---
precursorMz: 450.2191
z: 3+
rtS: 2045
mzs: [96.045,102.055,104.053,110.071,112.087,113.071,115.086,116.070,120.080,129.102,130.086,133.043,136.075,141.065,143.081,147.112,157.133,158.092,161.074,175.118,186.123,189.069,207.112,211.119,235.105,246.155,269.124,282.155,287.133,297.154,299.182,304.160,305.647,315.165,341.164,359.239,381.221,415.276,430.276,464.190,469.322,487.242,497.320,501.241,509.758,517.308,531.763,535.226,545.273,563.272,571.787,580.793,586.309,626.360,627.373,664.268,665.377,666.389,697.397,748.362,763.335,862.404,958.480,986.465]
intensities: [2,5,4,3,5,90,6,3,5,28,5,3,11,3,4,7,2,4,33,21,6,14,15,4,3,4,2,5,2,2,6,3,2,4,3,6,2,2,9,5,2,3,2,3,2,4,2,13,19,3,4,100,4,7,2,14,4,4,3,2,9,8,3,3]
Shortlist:
1. GMAARVVEAC[+57.0215]ER, very strong, 99%
Elemental formula: C53H93N19O18S2
Monoisotopic mass: 1347.6387 Da
Error: -2.4 ppm
Share of listed intensity explained: 52%
Backbone bonds with an ion: 10 of 11
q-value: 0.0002
Measured neutral mass: 1347.635 Da
Order not fixed by the main ion series: G1-M2
Peak identities:
175.118	y1
304.160	y2
464.190	y3
535.226	y4
664.268	y5
763.335	y6
862.404	y7
509.758	y8++
545.273	y9++
580.793	y10++
189.069	b2
487.242	b5
586.309	b6
158.092	y1-NH3
287.133	y2-NH3
501.241	y8-NH3++
571.787	y10-H2O++
161.074	a2
115.086	internal AA-CO
143.081	internal AA
299.182	internal AAR
102.055	immonium E
104.053	immonium M
112.087	immonium R-NH3
133.043	immonium C(cam)

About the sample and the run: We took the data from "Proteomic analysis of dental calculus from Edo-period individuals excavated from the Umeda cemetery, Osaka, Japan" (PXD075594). Sample details: organism: Homo sapiens; material: dental calculus (archaeological). Digestion: trypsin. Instrument used: Q Exactive Plus. Fragmentation used: HCD.